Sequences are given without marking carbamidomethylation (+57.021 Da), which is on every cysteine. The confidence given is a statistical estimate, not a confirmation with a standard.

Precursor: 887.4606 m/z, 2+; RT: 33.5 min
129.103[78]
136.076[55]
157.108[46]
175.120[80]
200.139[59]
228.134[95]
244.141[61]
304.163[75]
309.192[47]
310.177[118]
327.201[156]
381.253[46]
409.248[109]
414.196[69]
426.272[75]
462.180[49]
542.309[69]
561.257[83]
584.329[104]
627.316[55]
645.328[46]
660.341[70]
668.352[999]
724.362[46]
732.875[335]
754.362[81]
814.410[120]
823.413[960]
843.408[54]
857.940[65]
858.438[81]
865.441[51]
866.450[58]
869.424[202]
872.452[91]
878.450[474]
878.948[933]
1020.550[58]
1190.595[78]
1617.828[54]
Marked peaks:
| m/z | ion |
|---|---|
| 310.177 | y2 +YK |
| 754.362 | y6 |
| 1190.595 | y10 |
| 1617.828 | y14 |
| 244.141 | b2 +RS |
| 584.329 | b5 +PSR |
| 1020.550 | b9 |
| 668.352 | b12²⁺ +VTD |
| 732.875 | b13²⁺ +E |
| 814.410 | b14²⁺ +Y |
| 129.103 | y1-H2O |
| 724.362 | b13-NH3²⁺ |
| 878.450 | prec-H2O²⁺ |
| 878.948 | prec-NH3²⁺ |
| 136.076 | imm(Y) |
Interpretation: RSPSRPLPEVTDEYK
Probability correct: 99%
Error: +0.5 ppm | Intensity explained: 56% | Bond coverage: 7 of 14 | Protein: Lupus La protein homolog (Ssb, P32067) | Residues: 91-105 | Observed mass: 1772.907 Da | Order not shown by the fragments: P3-R5, P6-E9, V10-D12

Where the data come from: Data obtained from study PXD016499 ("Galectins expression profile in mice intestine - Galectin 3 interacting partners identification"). Sampled organism(s): Mus musculus. The study asks whether glycolipid- and galectin-driven (GL-Lect) endocytosis operates in mouse intestinal enterocytes. Galectins in jejunum enterocyte lysates were enriched with lactose beads and identified by MS. His-tagged galectin-3 bound to jejunum (versus PBS alone) was pulled down with Ni-NTA to identify its binding partners. Conditions of this sample: strain: C57BL/6; material: jejunum enterocytes. Proteins were cut into peptides with trypsin. How were the ions fragmented? By HCD.